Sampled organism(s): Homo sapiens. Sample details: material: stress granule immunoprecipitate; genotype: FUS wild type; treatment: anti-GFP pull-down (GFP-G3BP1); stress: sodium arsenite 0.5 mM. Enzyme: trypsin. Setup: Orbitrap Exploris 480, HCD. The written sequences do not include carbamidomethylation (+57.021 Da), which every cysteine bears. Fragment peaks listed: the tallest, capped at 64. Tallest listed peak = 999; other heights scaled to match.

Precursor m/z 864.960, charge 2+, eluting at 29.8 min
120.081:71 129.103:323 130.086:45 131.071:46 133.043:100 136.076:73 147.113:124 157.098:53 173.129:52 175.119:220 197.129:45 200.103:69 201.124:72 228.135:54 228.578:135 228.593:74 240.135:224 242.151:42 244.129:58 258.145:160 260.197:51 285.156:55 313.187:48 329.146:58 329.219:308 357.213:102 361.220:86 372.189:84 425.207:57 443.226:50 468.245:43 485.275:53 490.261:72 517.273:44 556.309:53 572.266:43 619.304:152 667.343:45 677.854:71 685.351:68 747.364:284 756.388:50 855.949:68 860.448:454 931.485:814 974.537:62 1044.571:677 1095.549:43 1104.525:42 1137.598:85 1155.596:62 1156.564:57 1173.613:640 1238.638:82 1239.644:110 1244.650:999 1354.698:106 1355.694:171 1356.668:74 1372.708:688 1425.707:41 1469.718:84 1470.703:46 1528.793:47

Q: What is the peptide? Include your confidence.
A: LSGVQAELALQEESVR, 99%

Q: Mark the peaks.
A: 129.103 -> internal GV-CO; 157.098 -> internal GV; 173.129 -> a2+; 175.119 -> y1+; 200.103 -> internal QA; 201.124 -> b2+; 228.135 -> internal VQ; 240.135 -> b3-H2O+; 242.151 -> internal LQ; 244.129 -> internal SGV; 258.145 -> b3+; 285.156 -> internal GVQ; 313.187 -> internal ALQ; 329.146 -> internal QAE; 329.219 -> a4+; 357.213 -> b4+; 361.220 -> y3+; 372.189 -> internal SGVQ; 468.245 -> b5-NH3+; 485.275 -> b5+; 490.261 -> y4+; 556.309 -> b6+; 619.304 -> y5+; 667.343 -> b7-H2O+; 677.854 -> y12-H2O++; 685.351 -> b7+; 747.364 -> y6+; 756.388 -> y14-NH3++; 855.949 -> p-H2O++; 860.448 -> y7+; 931.485 -> y8+; 1044.571 -> y9+; 1155.596 -> y10-H2O+; 1173.613 -> y10+; 1244.650 -> y11+; 1354.698 -> y12-H2O+; 1355.694 -> y12-H2O+ isotope; 1372.708 -> y12+; 1528.793 -> y14+